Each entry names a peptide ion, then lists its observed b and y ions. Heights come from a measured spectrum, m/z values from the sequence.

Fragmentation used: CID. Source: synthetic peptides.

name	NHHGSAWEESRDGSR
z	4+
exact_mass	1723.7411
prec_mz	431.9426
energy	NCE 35
Product m/z	I(rel)	annotation
130.394	3	b3+++
131.579	1	y2++
160.090	2	y3++
175.119	3	y1
195.088	3	b3++
223.598	3	b4++
226.449	1	y6+++
252.109	6	b2
262.151	3	y2
267.114	19	b5++
295.654	7	y5++
302.633	16	b6++
307.132	1	b8+++
319.172	15	y3
339.170	89	y6++
374.504	30	y9+++
379.157	2	b10+++
389.168	10	b3
395.673	36	b7++
398.183	13	y10+++
403.691	65	y7++
427.194	7	y11+++
446.189	11	b4
460.194	20	b8++
468.212	96	y8++
469.533	7	b12+++
491.887	12	y13+++
517.550	4	b14+++
524.715	19	b9++
533.221	8	b5
537.573	8	y14+++
561.252	100	y9++
568.231	3	b10++
590.300	6	y5
596.771	39	y10++
604.259	12	b6
640.287	6	y11++
668.797	8	y12++
790.338	3	b7

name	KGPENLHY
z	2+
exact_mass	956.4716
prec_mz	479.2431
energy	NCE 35
Product m/z	I(rel)	annotation
182.081	7	y1
186.124	2	b2
319.140	13	y2
320.177	2	b6++
386.685	8	y6++
388.706	100	b7++
412.219	3	b4
415.196	2	y7++
432.224	2	y3
526.262	1	b5
546.267	5	y4
639.346	32	b6
675.310	1	y5
772.362	10	y6
776.405	16	b7
829.384	38	y7

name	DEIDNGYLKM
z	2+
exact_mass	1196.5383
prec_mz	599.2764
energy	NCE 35
Product m/z	I(rel)	annotation
245.077	100	b2
278.153	88	y2
358.161	33	b3
391.237	35	y3
473.188	28	b4
477.242	36	y8++
524.751	52	b9++
541.763	7	y9++
554.301	17	y4
587.231	20	b5
611.322	20	y5
644.252	7	b6
725.365	21	y6
807.316	24	b7
840.392	88	y7
920.400	91	b8
953.476	76	y8
1048.495	65	b9

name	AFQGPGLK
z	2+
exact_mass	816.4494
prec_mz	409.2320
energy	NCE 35
Product m/z	I(rel)	annotation
147.113	2	y1
219.113	40	b2
300.179	14	y6++
347.171	17	b3
373.713	12	y7++
414.271	2	y4
471.293	63	y5
599.351	100	y6
671.351	4	b7

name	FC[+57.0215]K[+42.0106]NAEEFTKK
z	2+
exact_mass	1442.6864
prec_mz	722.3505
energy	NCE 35
Product m/z	I(rel)	annotation
275.208	8	y2
308.106	22	b2
376.255	13	y3
391.208	1	y6++
426.727	2	y7++
461.192	2	b7++
478.212	27	b3
523.324	29	y4
534.726	7	b8++
568.801	27	y9++
585.250	5	b9++
592.255	17	b4
648.816	59	y10++
649.298	27	b10++
652.366	36	y5
663.292	20	b5
781.409	34	y6
792.334	11	b6
852.446	38	y7
921.377	18	b7
966.489	86	y8
1068.446	9	b8
1136.595	100	y9
1169.493	15	b9
1296.625	6	y10
1297.588	21	b10

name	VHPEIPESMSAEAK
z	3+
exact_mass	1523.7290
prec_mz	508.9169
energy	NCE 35
Product m/z	I(rel)	annotation
218.150	14	y2
237.135	18	b2
288.661	8	b5++
318.655	4	y6++
337.187	22	b6++
347.193	10	y3
362.171	29	y7++
401.708	43	b7++
418.230	14	y4
426.692	6	y8++
445.224	35	b8++
463.230	6	b4
475.218	69	y9++
554.261	20	b10++
576.314	100	b5
589.779	10	b11++
596.282	2	y11++
636.302	45	y6
644.808	6	y12++
654.300	8	b12++
673.367	6	b6
689.819	8	b13++
713.338	6	y13++
723.334	41	y7
802.409	20	b7
852.377	8	y8
889.441	10	b8
949.430	4	y9